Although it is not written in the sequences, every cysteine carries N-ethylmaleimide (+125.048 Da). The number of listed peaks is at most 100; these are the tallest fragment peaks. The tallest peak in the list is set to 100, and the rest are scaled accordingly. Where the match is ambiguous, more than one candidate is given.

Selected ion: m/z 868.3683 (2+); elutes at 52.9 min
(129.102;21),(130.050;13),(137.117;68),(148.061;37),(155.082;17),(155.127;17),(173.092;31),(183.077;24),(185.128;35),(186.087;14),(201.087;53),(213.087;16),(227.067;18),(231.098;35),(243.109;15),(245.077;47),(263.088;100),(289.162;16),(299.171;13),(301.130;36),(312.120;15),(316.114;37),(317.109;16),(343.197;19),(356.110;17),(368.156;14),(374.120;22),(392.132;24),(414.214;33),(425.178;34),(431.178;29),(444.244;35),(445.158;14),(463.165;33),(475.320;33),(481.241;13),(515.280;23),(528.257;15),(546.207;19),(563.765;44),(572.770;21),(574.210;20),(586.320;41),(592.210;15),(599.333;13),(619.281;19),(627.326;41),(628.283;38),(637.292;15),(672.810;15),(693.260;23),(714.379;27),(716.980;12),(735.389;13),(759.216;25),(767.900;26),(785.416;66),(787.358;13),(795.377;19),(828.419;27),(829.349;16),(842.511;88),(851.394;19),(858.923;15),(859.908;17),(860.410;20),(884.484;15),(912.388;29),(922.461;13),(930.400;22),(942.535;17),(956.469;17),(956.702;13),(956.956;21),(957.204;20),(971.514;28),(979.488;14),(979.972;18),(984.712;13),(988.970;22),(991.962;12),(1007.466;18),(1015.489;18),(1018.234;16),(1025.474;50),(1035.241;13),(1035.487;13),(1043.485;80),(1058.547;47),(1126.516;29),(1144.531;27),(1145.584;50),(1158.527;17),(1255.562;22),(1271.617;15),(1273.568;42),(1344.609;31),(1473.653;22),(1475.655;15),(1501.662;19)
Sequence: ETHIM[Oxidation]NSTITEAEDE
Confidence in the match: very strong
Explained intensity: 39%
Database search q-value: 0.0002
From protein: Uncharacterized protein, isoform C (Dmel\CG11883, A8DY95)
Residues: 778-792
Observed mass: 1734.722 Da
Interpreted peaks: y2 = 263.088; b9 = 1043.485; b9-H2O = 1025.474; y2-H2O = 245.077; b10-H2O++ = 563.765; b11 = 1273.568; b5 = 628.283; int(AED) = 316.114; y1 = 148.061; b2 = 231.098; y4 = 463.165; b12 = 1344.609; b10-H2O = 1126.516; int(TEAE) = 431.178; b8-H2O = 912.388; b10 = 1144.531; y3 = 392.132; y6 = 693.260; b8 = 930.400; b11-H2O = 1255.562; y3-H2O = 374.120; b13 = 1473.653; b10++ = 572.770; a9 = 1015.489; b2-H2O = 213.087; b7 = 829.349; y5 = 592.210; b11++ = 637.292; b12++ = 672.810; b9-CH4SO = 979.488; b3 = 368.156; y4-H2O = 445.158; y1-H2O = 130.050; b4 = 481.241

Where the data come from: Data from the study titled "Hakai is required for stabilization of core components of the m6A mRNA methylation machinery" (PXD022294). Taxon: Drosophila melanogaster. Sample details: strain: S2R+; material: cells; silac mix: Hakai knockdown (heavy) vs lacZ control knockdown (light), forward. Protein digestion was performed with trypsin. Data were collected with HCD fragmentation on Q Exactive Plus.